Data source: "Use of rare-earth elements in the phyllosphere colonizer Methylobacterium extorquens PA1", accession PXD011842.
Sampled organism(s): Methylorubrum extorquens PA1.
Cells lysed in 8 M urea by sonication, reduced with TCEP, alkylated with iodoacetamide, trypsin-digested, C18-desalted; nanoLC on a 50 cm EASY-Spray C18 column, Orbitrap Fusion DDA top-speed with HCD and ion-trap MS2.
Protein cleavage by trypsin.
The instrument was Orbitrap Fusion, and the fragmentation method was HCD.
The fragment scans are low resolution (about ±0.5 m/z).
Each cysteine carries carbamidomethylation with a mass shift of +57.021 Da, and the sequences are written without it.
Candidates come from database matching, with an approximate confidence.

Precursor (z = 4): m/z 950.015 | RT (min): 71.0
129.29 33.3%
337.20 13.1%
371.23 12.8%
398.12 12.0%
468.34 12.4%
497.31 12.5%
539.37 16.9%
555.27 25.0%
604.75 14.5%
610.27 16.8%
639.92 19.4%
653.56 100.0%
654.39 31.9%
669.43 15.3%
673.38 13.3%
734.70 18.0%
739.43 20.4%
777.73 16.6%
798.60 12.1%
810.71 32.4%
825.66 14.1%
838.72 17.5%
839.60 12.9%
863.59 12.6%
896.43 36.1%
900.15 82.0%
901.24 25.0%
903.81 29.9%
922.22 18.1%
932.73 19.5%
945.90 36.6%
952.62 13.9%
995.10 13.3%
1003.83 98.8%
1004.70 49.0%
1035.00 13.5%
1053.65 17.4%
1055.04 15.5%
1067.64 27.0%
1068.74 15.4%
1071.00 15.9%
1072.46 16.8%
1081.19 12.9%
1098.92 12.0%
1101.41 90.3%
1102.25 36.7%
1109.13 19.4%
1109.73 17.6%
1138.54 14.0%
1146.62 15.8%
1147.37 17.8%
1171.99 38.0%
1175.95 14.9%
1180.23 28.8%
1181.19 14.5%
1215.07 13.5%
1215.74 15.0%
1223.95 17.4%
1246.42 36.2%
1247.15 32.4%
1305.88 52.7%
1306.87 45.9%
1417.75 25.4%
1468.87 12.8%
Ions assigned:
129.29	y1-H2O
337.20	b4-H2O
371.23	y3-H2O
653.56	y12++
669.43	a7 or b21+++
734.70	b15++ or y22+++
739.43	y6
798.60	b16++
810.71	b8
838.72	y7
863.59	b9-H2O or b27+++
896.43	y17++ or b28+++
932.73	b19++
1003.83	b21++
1067.64	b11
1068.74	b11 isotope
1101.41	y22++
1109.73	y10
1171.99	b25-H2O++
1215.07	y24++
1246.42	b26++
1305.88	y12
1306.87	y12 isotope
Plausible peptides:
1. LSPGDKVIAGESVDVKPGNAAPIGSMPVGTIVHNVELK as its M+1 isotope | 0.80
2. LSPGDKVIAGESVDVKPGN[Deamidated]AAPIGSMPVGTIVHNVELK | 0.05
The extra dalton could be deamidation or an isotope peak.
Protein's organism: Methylorubrum extorquens
Precursor neutral mass: 3796.031 Da (M+1 peak)